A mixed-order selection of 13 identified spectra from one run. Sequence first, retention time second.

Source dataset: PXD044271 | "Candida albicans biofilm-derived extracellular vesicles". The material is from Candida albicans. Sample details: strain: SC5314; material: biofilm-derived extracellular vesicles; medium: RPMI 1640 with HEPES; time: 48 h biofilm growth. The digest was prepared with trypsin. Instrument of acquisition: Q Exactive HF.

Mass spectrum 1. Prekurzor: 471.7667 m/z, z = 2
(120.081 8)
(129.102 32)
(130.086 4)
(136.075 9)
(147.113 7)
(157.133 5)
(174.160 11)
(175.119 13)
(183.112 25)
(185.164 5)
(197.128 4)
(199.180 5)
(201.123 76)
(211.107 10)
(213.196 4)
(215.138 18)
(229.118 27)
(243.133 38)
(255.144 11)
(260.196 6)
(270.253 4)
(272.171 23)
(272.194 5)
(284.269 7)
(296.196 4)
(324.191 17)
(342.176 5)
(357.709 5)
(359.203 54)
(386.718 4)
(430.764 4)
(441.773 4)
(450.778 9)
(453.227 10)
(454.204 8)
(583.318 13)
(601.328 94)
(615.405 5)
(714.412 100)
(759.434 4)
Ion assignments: {"y(1)": 175.119, "a(2)": 201.123, "b(2)-H2O": 211.107, "internal LE-CO": 215.138, "b(2)": 229.118, "internal LE": 243.133, "y(2)-NH3": 255.144, "y(2)": 272.171, "b(3)-H2O": 324.191, "y(3)-NH3": 342.176, "y(6) 2+": 357.709, "y(3)": 359.203, "y(5)-H2O": 583.318, "y(5)": 601.328, "y(6)": 714.412}
Sequence: EVLELSPR [confident, 99%]
Recorded at 47.2 min

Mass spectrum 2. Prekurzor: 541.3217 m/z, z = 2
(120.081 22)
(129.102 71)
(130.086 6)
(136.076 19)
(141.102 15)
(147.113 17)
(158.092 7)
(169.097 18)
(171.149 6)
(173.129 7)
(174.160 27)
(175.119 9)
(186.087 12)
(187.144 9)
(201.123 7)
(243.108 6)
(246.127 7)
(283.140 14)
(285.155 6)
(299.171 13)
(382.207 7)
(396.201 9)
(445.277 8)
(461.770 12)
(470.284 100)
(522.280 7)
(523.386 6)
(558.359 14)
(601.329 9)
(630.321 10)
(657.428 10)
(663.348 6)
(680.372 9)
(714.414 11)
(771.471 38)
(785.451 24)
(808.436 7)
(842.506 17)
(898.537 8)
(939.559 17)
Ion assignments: {"y(1)-H2O": 129.102, "y(1)-NH3": 130.086, "y(1)": 147.113, "internal PAN": 283.140, "internal ANV": 285.155, "internal INA": 299.171, "internal PANV": 382.207, "y(4)": 445.277, "y(9)-NH3 2+": 461.770, "y(9) 2+": 470.284, "y(5)": 558.359, "y(6)": 657.428, "y(7)": 771.471, "y(8)": 842.506, "y(9)": 939.559}
Sequence: AAPANVINAIK [confident, 99%]
Recorded at 46.0 min

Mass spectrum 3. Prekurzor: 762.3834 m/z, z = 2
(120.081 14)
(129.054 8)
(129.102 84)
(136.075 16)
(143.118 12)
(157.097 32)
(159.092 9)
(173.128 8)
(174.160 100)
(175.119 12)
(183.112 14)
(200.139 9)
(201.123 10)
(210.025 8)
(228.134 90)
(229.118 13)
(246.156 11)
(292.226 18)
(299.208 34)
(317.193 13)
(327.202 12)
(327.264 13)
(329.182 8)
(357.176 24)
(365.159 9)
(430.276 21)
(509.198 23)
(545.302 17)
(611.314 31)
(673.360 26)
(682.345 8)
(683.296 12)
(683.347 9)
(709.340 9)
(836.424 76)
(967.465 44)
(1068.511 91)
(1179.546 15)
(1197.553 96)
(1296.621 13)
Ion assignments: {"a(2)": 129.102, "immonium Y": 136.075, "b(2)": 157.097, "y(1)": 175.119, "a(3)": 200.139, "internal VE-CO": 201.123, "b(3)": 228.134, "internal VE": 229.118, "y(2)": 246.156, "a(4)": 299.208, "y(3)": 317.193, "b(4)": 327.202, "internal QDL": 357.176, "y(4)": 430.276, "y(5)": 545.302, "y(6)": 673.360, "y(7)": 836.424, "y(8)": 967.465, "y(9)": 1068.511, "y(10)-H2O": 1179.546, "y(10)": 1197.553, "y(11)": 1296.621}
Sequence: VGAVETMYQDLAAR [confident, 99%]
Recorded at 59.2 min

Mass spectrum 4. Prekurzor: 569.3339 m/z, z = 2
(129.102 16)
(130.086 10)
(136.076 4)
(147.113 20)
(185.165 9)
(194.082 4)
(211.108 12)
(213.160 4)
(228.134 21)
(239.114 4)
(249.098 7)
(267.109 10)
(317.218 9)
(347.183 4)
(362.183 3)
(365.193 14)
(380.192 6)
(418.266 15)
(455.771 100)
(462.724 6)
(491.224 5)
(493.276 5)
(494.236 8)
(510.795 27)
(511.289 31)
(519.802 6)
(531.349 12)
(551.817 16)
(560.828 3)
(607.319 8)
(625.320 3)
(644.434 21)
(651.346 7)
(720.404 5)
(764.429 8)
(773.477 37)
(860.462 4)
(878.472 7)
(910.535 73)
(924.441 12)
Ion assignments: {"y(1)-H2O": 129.102, "y(1)-NH3": 130.086, "y(1)": 147.113, "b(2)-NH3": 211.108, "b(2)": 228.134, "internal HE-CO": 239.114, "internal HE-H2O": 249.098, "internal HE": 267.109, "y(3)": 317.218, "b(3)-H2O": 347.183, "internal HEI-H2O": 362.183, "b(3)": 365.193, "internal HEI": 380.192, "y(4)": 418.266, "y(8) 2+": 455.771, "internal HEII": 493.276, "b(4)": 494.236, "y(9)-H2O 2+": 510.795, "y(9)-NH3 2+": 511.289, "y(9) 2+": 519.802, "y(5)": 531.349, "b(5)": 607.319, "y(6)": 644.434, "b(6)": 720.404, "y(7)": 773.477, "b(8)-H2O": 860.462, "b(8)": 878.472, "y(8)": 910.535}
Sequence: VQHEIITGLK [confident, 99%]
Recorded at 37.4 min

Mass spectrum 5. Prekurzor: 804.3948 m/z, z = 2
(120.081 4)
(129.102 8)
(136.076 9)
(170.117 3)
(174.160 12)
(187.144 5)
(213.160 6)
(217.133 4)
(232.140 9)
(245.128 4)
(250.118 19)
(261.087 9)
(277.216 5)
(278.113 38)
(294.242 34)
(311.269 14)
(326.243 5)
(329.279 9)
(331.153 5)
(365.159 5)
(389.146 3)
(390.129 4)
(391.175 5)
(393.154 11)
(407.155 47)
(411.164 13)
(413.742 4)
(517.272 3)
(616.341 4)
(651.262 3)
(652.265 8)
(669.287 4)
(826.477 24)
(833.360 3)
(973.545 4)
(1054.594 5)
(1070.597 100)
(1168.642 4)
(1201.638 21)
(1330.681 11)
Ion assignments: {"immonium F": 120.081, "immonium Y": 136.076, "internal IV": 213.160, "internal PF-CO": 217.133, "y(2)": 232.140, "internal PF": 245.128, "a(2)": 250.118, "b(2)-NH3": 261.087, "b(2)": 278.113, "b(3)-H2O": 389.146, "b(3)-NH3": 390.129, "b(3)": 407.155, "y(8) 2+": 413.742, "y(5)": 517.272, "y(6)": 616.341, "y(8)": 826.477, "y(9)": 973.545, "y(10)": 1070.597, "y(11)": 1201.638, "y(12)": 1330.681}
Sequence: NYEMPFPIVVADGR [confident, 99%]
Recorded at 73.0 min

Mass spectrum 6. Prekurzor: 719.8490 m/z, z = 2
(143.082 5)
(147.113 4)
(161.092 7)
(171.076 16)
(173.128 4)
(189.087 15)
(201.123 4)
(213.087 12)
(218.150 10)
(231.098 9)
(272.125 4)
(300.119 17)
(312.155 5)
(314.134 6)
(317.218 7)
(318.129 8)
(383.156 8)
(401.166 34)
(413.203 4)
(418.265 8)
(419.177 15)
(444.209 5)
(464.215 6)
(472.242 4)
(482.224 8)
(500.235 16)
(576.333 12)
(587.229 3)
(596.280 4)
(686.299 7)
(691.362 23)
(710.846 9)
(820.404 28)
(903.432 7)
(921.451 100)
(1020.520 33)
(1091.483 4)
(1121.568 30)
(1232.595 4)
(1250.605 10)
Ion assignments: {"y(1)": 147.113, "a(2)": 161.092, "b(2)-H2O": 171.076, "b(2)": 189.087, "y(2)-NH3": 201.123, "internal TE-H2O": 213.087, "y(2)": 218.150, "internal TE": 231.098, "b(3)-H2O": 300.119, "y(3)": 317.218, "b(3)": 318.129, "b(4)-H2O": 401.166, "y(4)": 418.265, "b(4)": 419.177, "b(5)-H2O": 500.235, "y(6)": 576.333, "y(7)": 691.362, "prec-H2O 2+": 710.846, "y(8)": 820.404, "y(9)": 921.451, "y(10)": 1020.520, "y(11)": 1121.568, "y(12)-H2O": 1232.595, "y(12)": 1250.605}
Sequence: STETVTEDSATVAK [confident, 99%]
Recorded at 34.6 min

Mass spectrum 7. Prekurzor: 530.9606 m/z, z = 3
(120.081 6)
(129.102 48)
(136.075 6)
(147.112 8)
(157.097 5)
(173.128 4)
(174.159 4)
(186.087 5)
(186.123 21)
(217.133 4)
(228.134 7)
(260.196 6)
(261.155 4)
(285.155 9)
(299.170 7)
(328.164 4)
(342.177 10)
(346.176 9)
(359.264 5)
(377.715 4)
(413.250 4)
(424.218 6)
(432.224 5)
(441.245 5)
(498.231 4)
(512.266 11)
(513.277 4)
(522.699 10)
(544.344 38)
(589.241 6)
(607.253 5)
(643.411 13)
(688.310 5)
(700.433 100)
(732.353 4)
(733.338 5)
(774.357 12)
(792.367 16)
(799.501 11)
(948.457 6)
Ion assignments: {"immonium F": 120.081, "y(1)-H2O": 129.102, "y(1)": 147.112, "internal VG": 157.097, "internal GQ": 186.087, "b(2)": 186.123, "internal QV": 228.134, "y(2)": 260.196, "internal VGQ": 285.155, "internal PFT-H2O": 328.164, "internal GVGQ": 342.177, "internal PFT": 346.176, "y(3)": 359.264, "b(5)-H2O": 513.277, "y(5)": 544.344, "internal PFTC(+57.02)T": 607.253, "y(6)": 643.411, "y(7)": 700.433, "b(7)-H2O": 774.357, "b(7)": 792.367, "y(8)": 799.501, "b(9)": 948.457}
Sequence: GKPFTC(+57.02)TVGVGQVIK [confident, 99%]
Recorded at 44.6 min

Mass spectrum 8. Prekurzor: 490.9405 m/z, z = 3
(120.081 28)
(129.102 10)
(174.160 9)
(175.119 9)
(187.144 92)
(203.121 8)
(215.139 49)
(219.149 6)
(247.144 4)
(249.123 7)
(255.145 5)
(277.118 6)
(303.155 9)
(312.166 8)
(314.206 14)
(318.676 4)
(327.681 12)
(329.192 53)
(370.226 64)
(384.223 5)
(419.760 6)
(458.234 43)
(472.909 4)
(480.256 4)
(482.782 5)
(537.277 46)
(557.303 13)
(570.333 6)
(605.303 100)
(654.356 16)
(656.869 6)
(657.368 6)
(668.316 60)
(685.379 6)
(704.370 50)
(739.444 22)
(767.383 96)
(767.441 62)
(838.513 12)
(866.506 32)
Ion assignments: {"immonium F": 120.081, "y(1)": 175.119, "internal VF-CO": 219.149, "internal VF": 247.144, "internal FE-CO": 249.123, "y(2)-NH3": 255.145, "internal FE": 277.118, "y(5) 2+": 303.155, "y(3)-NH3": 312.166, "b(6)-H2O 2+": 318.676, "b(6) 2+": 327.681, "y(3)": 329.192, "b(7) 2+": 384.223, "y(4)": 458.234, "b(5)": 557.303, "y(5)": 605.303, "b(6)": 654.356, "y(11) 2+": 656.869, "y(11) 2+ M+1": 657.368, "y(12) 2+": 685.379, "y(6)": 704.370, "a(7)": 739.444, "b(7)": 767.441, "a(8)": 838.513, "b(8)": 866.506}
Sequence: TGIREPIVFEGPR [confident, 99%]
Recorded at 47.6 min

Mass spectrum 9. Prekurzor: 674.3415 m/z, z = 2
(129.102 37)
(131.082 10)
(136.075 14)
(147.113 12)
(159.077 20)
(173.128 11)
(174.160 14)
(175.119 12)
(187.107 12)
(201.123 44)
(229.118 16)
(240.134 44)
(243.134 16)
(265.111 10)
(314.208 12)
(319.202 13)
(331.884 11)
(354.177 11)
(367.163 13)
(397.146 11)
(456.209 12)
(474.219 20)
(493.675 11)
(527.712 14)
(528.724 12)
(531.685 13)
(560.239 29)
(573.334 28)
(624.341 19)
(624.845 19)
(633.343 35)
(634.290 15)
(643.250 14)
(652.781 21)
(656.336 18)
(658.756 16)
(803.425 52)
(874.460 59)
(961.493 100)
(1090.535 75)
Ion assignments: {"y(1)-H2O": 129.102, "a(2)": 131.082, "y(1)": 147.113, "b(2)": 159.077, "internal SV": 187.107, "internal VE-CO": 201.123, "internal VE": 229.118, "b(3)-H2O": 240.134, "b(5)-H2O": 456.209, "b(5)": 474.219, "y(7)": 573.334, "y(9)": 803.425, "y(10)": 874.460, "y(11)": 961.493, "y(12)": 1090.535}
Sequence: ASVESAETAGAGGIK [confident, 99%]
Recorded at 36.4 min

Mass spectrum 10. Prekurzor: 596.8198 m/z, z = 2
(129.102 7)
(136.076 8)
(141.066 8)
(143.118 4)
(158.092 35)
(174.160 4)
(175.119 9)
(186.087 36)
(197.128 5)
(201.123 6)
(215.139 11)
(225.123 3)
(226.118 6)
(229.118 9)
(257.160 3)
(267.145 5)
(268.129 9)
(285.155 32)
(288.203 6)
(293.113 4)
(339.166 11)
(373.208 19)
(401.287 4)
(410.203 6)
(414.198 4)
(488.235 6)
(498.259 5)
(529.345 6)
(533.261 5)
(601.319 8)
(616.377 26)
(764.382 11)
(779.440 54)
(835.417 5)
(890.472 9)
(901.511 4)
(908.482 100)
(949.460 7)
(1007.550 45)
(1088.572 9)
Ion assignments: {"immonium Y": 136.076, "a(2)": 158.092, "y(1)": 175.119, "b(2)": 186.087, "internal VE-CO": 201.123, "internal VE": 229.118, "a(3)": 257.160, "b(3)-H2O": 267.145, "b(3)-NH3": 268.129, "b(3)": 285.155, "y(2)": 288.203, "internal EY": 293.113, "y(3)": 401.287, "b(4)": 414.198, "y(4)": 529.345, "y(5)": 616.377, "y(6)": 779.440, "y(7)-H2O": 890.472, "y(7)": 908.482, "y(8)": 1007.550}
Sequence: NAVEYSQILR [confident, 99%]
Recorded at 48.8 min

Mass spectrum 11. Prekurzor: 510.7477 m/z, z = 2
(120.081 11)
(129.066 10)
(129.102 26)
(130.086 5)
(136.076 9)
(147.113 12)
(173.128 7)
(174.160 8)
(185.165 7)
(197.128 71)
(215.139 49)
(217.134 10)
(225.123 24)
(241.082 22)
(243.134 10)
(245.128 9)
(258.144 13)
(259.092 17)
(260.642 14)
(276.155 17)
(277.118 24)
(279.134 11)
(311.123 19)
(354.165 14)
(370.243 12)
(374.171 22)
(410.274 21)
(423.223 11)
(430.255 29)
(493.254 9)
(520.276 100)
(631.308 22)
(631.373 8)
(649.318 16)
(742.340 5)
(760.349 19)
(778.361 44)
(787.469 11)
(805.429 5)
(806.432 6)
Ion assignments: {"immonium F": 120.081, "y(1)-H2O": 129.102, "y(1)-NH3": 130.086, "y(1)": 147.113, "a(2)": 215.139, "internal PF-CO": 217.134, "b(2)-H2O": 225.123, "internal EE-H2O": 241.082, "b(2)": 243.134, "internal PF": 245.128, "y(2)-H2O": 258.144, "internal EE": 259.092, "y(4) 2+": 260.642, "y(2)": 276.155, "internal FE": 277.118, "b(3)-H2O": 354.165, "internal EPF": 374.171, "y(3)": 423.223, "y(4)": 520.276, "y(5)-H2O": 631.308, "y(5)": 649.318, "y(6)-H2O": 760.349, "y(6)": 778.361}
Sequence: EIEEPFEK [confident, 99%]
Recorded at 44.2 min

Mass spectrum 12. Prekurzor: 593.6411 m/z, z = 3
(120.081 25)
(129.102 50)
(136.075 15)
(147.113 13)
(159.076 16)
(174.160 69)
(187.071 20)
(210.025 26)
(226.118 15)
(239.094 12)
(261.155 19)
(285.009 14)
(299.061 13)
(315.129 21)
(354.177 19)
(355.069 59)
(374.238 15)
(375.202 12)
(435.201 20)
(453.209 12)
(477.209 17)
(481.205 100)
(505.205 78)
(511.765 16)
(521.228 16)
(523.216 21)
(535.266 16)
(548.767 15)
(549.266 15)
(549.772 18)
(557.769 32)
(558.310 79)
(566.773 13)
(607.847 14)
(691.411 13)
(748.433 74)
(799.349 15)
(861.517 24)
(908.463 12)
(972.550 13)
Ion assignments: {"immonium F": 120.081, "y(1)-H2O": 129.102, "immonium Y": 136.075, "y(1)": 147.113, "a(2)": 159.076, "b(2)": 187.071, "y(2)": 261.155, "b(3)": 315.129, "internal PQQ": 354.177, "y(3)": 374.238, "internal IGGF": 375.202, "y(11) 2+": 607.847, "y(6)": 691.411, "y(7)": 748.433, "y(8)": 861.517, "y(9)-NH3": 972.550}
Sequence: GEQYSPQQIGGFILNK [confident, 99%]
Recorded at 62.8 min

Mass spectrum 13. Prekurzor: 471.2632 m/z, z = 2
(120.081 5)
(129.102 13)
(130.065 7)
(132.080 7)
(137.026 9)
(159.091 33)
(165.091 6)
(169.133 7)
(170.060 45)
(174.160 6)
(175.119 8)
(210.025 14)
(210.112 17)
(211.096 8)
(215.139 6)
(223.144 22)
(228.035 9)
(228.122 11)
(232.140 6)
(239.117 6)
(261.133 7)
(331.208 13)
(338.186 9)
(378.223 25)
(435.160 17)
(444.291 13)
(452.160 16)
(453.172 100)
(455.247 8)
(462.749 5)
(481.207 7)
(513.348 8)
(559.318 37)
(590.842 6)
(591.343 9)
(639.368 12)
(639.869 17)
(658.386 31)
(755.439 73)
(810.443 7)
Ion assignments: {"immonium W": 159.091, "y(1)": 175.119, "y(2)": 232.140, "y(3)": 331.208, "y(7) 2+": 378.223, "y(4)": 444.291, "prec-NH3 2+": 462.749, "y(5)": 559.318, "y(6)": 658.386, "y(7)": 755.439}
Sequence: WPVDLVGR [confident, 99%]
Recorded at 60.1 min